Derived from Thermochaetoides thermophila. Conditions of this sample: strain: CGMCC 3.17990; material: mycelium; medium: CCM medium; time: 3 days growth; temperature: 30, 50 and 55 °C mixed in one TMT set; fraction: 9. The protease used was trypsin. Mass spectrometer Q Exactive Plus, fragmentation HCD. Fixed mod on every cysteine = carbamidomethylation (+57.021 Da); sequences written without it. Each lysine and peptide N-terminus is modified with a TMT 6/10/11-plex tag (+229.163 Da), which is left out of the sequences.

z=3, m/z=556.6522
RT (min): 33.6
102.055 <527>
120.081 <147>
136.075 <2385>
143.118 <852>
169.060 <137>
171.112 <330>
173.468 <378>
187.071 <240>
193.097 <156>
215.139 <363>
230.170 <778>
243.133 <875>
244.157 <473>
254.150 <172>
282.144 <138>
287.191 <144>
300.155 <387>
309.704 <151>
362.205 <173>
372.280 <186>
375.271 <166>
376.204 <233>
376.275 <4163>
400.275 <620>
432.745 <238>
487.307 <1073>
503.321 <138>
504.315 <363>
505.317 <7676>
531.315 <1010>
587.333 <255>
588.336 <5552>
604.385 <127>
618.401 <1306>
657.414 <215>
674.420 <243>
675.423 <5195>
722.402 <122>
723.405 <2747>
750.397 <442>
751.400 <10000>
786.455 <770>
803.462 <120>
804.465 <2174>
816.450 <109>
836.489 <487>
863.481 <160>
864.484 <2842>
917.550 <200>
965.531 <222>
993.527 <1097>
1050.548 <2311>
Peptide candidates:
#1 GLMGYLEGLEK - 99%
Modified residues: only the fixed ones
Calculated mass: 1666.9370 Da
From protein: Riboflavin synthase (CTHT_0052740, G0SDR7)
Protein positions: 203-213
Precursor neutral mass: 1666.935 Da
Order taken from the database: none
Fragment ions: 751.400 (b5+), 505.317 (y2+), 588.336 (b4+), 675.423 (y4+), 376.275 (y1+), 864.484 (b6+), 723.405 (a5+), 136.075 (Imm-Y), 1050.548 (b8+), 804.465 (y5+), 618.401 (y3+), 993.527 (b7+), 487.307 (y2-H2O+), 531.315 (b3+), 243.133 (internal-LE), 143.118 (internal-GL-CO), 230.170 (whole tag), 786.455 (y5-H2O+), 400.275 (b2+), 102.055 (Imm-E), 836.489 (a6+), 244.157 (y2-H2O++), 300.155 (internal-LEG), 215.139 (internal-LE-CO), 171.112 (internal-GL), 187.071 (internal-EG), 965.531 (a7+), 657.414 (y4-H2O+), 917.550 (y6+), 372.280 (a2+), 309.704 (y3++), 287.191 (b1+), 282.144 (internal-LEG-H2O), 503.321 (a3+), 169.060 (internal-EG-H2O)